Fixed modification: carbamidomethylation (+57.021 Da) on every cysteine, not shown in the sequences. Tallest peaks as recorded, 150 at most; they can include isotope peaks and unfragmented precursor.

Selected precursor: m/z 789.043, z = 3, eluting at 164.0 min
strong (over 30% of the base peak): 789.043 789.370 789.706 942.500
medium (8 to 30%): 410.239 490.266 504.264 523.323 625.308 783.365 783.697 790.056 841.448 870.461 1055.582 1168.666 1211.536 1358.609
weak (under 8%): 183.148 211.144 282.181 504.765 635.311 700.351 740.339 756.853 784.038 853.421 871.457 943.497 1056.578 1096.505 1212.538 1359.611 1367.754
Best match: RAVVCNIGHFDNEIDTAFMR (prob. 90%)
PTMs: only the fixed ones; Chemical formula: C101H157N31O31S2; Bond coverage: 8 of 19; Stretches of unproven order: R1-N6, I7-G8, N12-E13, T16-R20
Peak identities: [(789.370, "prec(3+) iso1"), (789.043, "prec(3+)"), (789.706, "prec(3+) iso2"), (870.461, "b8"), (504.264, "b9(2+)"), (783.697, "prec-NH3(3+) iso1"), (783.365, "prec-NH3(3+)"), (1358.609, "y11"), (1211.536, "y10"), (625.308, "y5"), (635.311, "b11(2+)"), (1359.611, "y11 iso1"), (756.853, "b13(2+)"), (740.339, "y6"), (853.421, "y7"), (1096.505, "y9"), (504.765, "b9(2+) iso1"), (1212.538, "y10 iso1"), (784.038, "prec-NH3(3+) iso2"), (871.457, "b8 iso1"), (700.351, "b6")]
Probably mixed in: PLAQLITPQQLAER [z=2] - b2 211.144, b3 282.181, b4 410.239, b5 523.323, y7 841.448, y8 942.500, y9 1055.582, y10 1168.666, y12 1367.754

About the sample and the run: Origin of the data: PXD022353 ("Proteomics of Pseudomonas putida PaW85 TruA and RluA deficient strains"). Taxonomy: Pseudomonas putida KT2440. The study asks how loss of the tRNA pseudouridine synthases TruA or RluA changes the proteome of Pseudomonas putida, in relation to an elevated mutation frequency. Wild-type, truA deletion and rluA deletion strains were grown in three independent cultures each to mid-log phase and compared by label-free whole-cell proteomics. Sample details: strain: PaW85 (KT2440 isogenic); material: whole cells; genotype: truA deletion; medium: M9 glucose + casamino acids; time: mid-log phase. enzyme=trypsin. Instrument of acquisition: LTQ Orbitrap XL.